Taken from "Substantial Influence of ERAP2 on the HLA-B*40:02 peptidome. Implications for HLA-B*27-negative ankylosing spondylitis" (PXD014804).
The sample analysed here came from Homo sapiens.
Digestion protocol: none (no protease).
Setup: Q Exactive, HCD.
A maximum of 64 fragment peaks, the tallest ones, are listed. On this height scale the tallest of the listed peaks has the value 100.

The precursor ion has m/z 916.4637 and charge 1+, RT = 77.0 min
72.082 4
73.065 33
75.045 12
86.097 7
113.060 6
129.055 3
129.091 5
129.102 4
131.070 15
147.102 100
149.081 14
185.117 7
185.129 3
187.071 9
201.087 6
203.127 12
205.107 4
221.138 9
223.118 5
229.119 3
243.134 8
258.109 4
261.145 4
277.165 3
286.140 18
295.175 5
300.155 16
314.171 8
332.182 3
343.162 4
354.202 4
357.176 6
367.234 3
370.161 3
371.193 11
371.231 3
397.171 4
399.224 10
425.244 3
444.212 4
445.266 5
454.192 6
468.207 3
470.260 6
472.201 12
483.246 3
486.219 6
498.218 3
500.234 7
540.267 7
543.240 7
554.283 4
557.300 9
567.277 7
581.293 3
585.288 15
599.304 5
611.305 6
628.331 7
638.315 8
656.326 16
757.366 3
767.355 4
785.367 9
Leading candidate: GEVGELAEL
Estimated confidence: firm, 99%
Runners-up: none
Modifications: none
Cleavages seen: 7 of 8
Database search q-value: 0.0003
From protein: dCTP pyrophosphatase 1 (DCTPP1, Q9H773)
Position in protein: 62-70
Fragment annotation: 286.140 b3+, 300.155 internal-GEL, 656.326 b7+, 585.288 b6+, 472.201 b5+, 371.193 internal-GELA, 399.224 internal-VGEL, 187.071 b2+, 785.367 b8+, 638.315 b7-H2O+, 314.171 y3-H2O+, 243.134 y2-H2O+, 567.277 b6-H2O+, 628.331 a7+, 86.097 L/I immonium, 454.192 b5-H2O+, 445.266 y4+, 72.082 V immonium, 444.212 a5+, 261.145 y2+, 767.355 b8-H2O+, 343.162 b4+, 332.182 y3+